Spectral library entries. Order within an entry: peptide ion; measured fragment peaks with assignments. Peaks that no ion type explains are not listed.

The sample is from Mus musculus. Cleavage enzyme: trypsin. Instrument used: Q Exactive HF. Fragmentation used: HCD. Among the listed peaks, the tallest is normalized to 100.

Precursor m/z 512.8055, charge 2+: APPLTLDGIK
{129.102, 28} = y1-18
{130.086, 8} = y1-17
{141.102, 76} = a2
{147.113, 14} = y1
{169.097, 32} = b2
{286.139, 5} = internal LDG
{317.218, 20} = y3
{428.760, 17} = y8(2+)
{432.243, 9} = y4
{477.288, 30} = y9(2+)
{540.301, 12} = internal PLTLD
{545.332, 5} = y5
{646.381, 16} = y6
{741.456, 13} = y7-18
{856.508, 100} = y8
Estimated confidence: high, 99%

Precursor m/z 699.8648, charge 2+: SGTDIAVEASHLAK
{129.102, 100} = y1-18
{130.086, 21} = y1-17
{145.061, 32} = b2
{147.113, 35} = y1
{201.123, 37} = y2-17
{228.098, 15} = b3-18
{246.108, 17} = b3
{343.124, 51} = b4-18
{361.135, 73} = b4
{378.202, 33} = y7(2+)
{468.294, 14} = y4
{527.248, 14} = b6-18
{555.325, 15} = y5
{626.366, 16} = y6
{755.406, 38} = y7
{854.470, 43} = y8
{925.511, 83} = y9
Estimated confidence: high, 99%

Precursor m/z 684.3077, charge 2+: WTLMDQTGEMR
{158.092, 21} = y1-17
{159.092, 100} = imm. W
{175.119, 84} = y1
{270.125, 38} = b2-18
{288.134, 25} = b2
{306.160, 31} = y2
{383.205, 22} = b3-18
{721.331, 33} = y6
{836.356, 38} = y7
{967.395, 41} = y8
{1080.481, 41} = y9
Estimated confidence: high, 99%

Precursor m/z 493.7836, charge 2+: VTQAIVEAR
{173.129, 76} = a2
{175.119, 100} = y1
{183.113, 46} = b2-18
{201.124, 67} = b2
{246.157, 64} = y2
{311.171, 33} = b3-18
{375.199, 32} = y3
{384.721, 41} = y7-18(2+)
{474.267, 64} = y4
{587.351, 49} = y5
{658.392, 97} = y6
{786.446, 55} = y7
Estimated confidence: high, 99%